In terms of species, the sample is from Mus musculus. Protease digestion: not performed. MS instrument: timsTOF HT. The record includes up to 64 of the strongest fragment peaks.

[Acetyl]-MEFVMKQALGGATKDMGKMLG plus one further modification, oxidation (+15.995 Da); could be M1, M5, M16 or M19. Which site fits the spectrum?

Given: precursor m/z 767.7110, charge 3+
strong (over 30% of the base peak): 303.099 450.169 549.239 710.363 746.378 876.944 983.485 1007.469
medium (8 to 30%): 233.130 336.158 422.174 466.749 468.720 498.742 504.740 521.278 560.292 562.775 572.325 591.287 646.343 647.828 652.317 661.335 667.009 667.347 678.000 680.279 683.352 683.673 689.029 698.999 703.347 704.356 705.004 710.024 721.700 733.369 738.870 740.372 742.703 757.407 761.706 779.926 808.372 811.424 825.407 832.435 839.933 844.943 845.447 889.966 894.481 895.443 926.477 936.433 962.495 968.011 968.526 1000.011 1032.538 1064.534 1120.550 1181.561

Placement on M19 fits y3 at 336.158, y5 at 521.278 and b18²⁺ at 983.485; placement on M16 does not. The ions y3 at 336.158, b18²⁺ at 983.485 and b8 at 1007.469 fit M19 and not M5. Supporting ion data: b2 at 303.099, b3 at 450.169 and b4 at 549.239. Fit: M19, not M1. M19 is the site: [Acetyl]-MEFVMKQALGGATKDMGKM[Oxidation]LG.

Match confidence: 95%
Other candidates: [Acetyl]-MEFVMKQALGGATKDM[Oxidation]GKMLG (5%)
Peak labels, taking the likeliest candidate: 336.158: y3, 521.278: y5, 652.317: y6, 895.443: y8, 498.742: y9²⁺, 562.775: y11²⁺, 1181.561: y12, 591.287: y12²⁺, 647.828: y13²⁺, 683.352: y14²⁺, 811.424: y16²⁺, 876.944: y17²⁺, 926.477: y18²⁺, 1000.011: y19²⁺, 667.009: y19³⁺, 1064.534: y20²⁺, 710.024: y20³⁺, 303.099: b2, 450.169: b3, 549.239: b4, 680.279: b5, 808.372: b6, 936.433: b7, 468.720: b7²⁺, 1007.469: b8, 1120.550: b9, 825.407: b15²⁺, 983.485: b18²⁺, 703.347: y7-CH4SO, 466.749: y9-CH4SO²⁺, 738.870: y15-NH3²⁺, 844.943: y17-CH4SO²⁺, 894.481: y18-CH4SO²⁺, 968.011: y19-CH4SO²⁺, 1032.538: y20-CH4SO²⁺, 422.174: a3, 746.378: parent-CH4SO³⁺, 761.706: parent-H2O³⁺, 667.347: y19³⁺ isotope, 710.363: y20³⁺ isotope, 845.447: y17-CH4SO²⁺ isotope